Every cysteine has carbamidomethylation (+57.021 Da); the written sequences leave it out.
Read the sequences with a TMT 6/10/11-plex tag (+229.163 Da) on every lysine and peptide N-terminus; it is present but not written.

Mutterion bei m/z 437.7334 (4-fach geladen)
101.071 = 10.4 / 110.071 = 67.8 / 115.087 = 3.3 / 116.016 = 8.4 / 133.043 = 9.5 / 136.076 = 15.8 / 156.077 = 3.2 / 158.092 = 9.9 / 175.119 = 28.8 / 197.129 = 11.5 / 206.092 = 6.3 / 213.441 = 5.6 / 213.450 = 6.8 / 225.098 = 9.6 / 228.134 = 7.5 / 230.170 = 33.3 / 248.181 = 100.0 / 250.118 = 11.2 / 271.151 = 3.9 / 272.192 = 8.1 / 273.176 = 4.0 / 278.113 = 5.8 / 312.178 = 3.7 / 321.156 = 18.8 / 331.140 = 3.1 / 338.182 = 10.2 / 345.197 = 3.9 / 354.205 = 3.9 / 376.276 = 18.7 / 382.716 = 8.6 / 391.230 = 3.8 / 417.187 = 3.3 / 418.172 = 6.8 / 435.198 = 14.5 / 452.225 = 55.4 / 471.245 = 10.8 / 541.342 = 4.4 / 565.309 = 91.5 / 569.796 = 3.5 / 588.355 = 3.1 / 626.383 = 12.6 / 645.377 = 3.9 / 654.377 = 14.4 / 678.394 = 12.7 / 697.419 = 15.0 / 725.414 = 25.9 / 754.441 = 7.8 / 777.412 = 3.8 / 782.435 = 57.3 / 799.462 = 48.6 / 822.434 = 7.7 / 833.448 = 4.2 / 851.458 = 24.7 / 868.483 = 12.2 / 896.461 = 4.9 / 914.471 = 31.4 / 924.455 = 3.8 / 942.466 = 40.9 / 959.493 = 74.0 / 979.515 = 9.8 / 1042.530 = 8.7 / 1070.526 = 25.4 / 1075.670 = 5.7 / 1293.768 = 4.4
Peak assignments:
ion	m/z
y1 +R	175.119
y2 +Y	338.182
y3 +N	452.225
y4 +I	565.309
y5 +I	678.394
b3++ +HSS	271.151
b4 +L	654.377
b5 +A	725.414
b6 +G	782.435
b7 +C	942.466
b8 +Q	1070.526
y1-NH3	158.092
y2-NH3	321.156
y3-NH3	435.198
b5-H2O++	354.205
b6-H2O++	382.716
b7-H2O	924.455
a4	626.383
a5	697.419
a6	754.441
a7	914.471
a8	1042.530
internal IN	228.134
internal NY-CO	250.118
internal NY	278.113
Imm-Q	101.071
Imm-H	110.071
Imm-C(cam)	133.043
Imm-Y	136.076
tag ion	230.170
Putative IDs:
1. HSSLAGCQIINYR	99%
Mods: only the fixed ones
Molecular formula: C72[13C]4H123N22[15N]O22S
Theoretical neutral mass: 1746.9038 Da
Intensity explained: 60%
Bond coverage: 10 of 12
Protein: Clathrin heavy chain 1 (CLTC, Q00610)
Location: 145-157
Protein's organism: Homo sapiens
Precursor neutral mass: 1746.904 Da
Order not fixed by the main ion series: H1-S3

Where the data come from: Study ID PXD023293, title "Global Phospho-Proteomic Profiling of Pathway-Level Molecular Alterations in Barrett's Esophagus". The specimen is from Homo sapiens. The sample: material: esophageal biopsy; multiplexed: Barrett's esophagus, paired adjacent normal and non-Barrett's control biopsies. Digest: trypsin. Measurements were performed with Q Exactive HF-X as the instrument. Processing: isotope clusters collapsed and converted to charge 1; other peaks left as measured.